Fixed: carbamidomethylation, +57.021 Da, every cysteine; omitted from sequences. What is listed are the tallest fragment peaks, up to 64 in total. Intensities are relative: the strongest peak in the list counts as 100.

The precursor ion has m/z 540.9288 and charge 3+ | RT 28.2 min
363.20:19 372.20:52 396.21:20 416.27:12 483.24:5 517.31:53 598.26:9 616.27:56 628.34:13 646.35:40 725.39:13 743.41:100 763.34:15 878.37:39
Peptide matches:
1. HYISDFDPETLQR, 99%
Calculated monoisotopic mass: 1619.7580 Da | Share of listed intensity explained: 100% | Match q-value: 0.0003 | Measured neutral mass: 1619.765 Da | Residues the ladder does not order: H1-D5, L11-R13
Explained peaks: y6-H2O^2 = 363.20, y6^2 = 372.20, b3-H2O = 396.21, y3 = 416.27, b4-H2O = 483.24, y4 = 517.31, b5-H2O = 598.26, b5 = 616.27, y5-H2O = 628.34, y5 = 646.35, y6-H2O = 725.39, y6 = 743.41, b6 = 763.34, b7 = 878.37

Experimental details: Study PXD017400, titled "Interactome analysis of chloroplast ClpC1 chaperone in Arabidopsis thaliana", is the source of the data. Taxonomy: Arabidopsis thaliana. Sample conditions: material: rosette leaf, StrepTactin affinity eluate. Cleaved with trypsin. Instrument for these spectra: Q Exactive.